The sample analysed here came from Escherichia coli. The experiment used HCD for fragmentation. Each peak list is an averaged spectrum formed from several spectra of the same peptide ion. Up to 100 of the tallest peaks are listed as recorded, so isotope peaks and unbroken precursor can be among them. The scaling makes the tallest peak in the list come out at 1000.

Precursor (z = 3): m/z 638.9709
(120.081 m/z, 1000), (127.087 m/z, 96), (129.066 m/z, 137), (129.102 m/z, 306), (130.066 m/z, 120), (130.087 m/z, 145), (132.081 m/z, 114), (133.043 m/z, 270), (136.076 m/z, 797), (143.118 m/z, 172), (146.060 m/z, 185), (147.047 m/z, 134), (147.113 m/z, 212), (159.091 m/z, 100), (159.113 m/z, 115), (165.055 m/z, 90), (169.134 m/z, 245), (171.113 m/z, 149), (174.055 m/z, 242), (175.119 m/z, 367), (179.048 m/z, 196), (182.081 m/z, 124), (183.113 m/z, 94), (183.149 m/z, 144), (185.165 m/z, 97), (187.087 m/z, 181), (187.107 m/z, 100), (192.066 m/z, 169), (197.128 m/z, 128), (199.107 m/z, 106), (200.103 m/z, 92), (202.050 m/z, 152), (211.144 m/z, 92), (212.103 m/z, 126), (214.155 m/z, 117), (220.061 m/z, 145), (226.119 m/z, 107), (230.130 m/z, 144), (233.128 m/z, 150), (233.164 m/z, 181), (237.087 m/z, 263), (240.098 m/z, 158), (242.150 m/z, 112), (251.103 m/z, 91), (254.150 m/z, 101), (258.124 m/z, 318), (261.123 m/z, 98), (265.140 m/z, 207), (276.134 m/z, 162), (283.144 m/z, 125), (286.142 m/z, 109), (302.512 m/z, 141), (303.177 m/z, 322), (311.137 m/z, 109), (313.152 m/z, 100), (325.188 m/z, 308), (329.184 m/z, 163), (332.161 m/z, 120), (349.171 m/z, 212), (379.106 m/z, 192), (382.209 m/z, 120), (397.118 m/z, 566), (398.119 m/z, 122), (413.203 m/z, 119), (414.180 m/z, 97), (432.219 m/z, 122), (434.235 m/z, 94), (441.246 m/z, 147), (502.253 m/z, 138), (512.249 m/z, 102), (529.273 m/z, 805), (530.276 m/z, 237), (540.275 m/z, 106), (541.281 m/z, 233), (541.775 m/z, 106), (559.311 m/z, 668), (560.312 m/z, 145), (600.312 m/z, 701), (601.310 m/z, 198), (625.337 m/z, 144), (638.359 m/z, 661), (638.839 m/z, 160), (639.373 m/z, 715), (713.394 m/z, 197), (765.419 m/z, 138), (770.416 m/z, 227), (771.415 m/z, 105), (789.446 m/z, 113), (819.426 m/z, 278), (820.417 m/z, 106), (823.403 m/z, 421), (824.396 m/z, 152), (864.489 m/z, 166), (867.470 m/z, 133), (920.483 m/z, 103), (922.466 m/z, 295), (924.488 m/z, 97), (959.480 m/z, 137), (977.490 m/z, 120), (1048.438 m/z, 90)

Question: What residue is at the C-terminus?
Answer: R (arginine).

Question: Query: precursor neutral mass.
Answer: Neutral mass = 3 × (m/z − 1.00728) = 1913.891 Da.

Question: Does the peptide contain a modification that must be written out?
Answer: No, there is none to report.

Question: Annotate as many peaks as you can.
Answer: immonium F at 120.081, immonium W at 159.091, y1 at 175.119, int GPG at 212.103, a2 at 230.130, int GIA at 242.150, b2 at 258.124, y4(2+) at 265.140, y2 at 303.177, int GPGI at 325.188, y3 at 432.219, y8(2+) at 434.235, y4-17 at 512.249, y4 at 529.273, y4+i at 530.276, y5 at 600.312, y5+i at 601.310, y6 at 713.394, y7 at 770.416, y7+i at 771.415, y8 at 867.470, y9 at 924.488, b9 at 1048.438

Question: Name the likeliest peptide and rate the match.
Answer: AWFQVEDDGPGIAPEQR
Certainty: very high, 99%

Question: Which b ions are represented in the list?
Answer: b2 and b9.

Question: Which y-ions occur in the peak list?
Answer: y1, y2, y3, y4, y5, y6, y7, y8 and y9.

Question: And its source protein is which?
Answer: Sensor histidine kinase EnvZ (envZ, P0AEJ4), residues 367 to 383.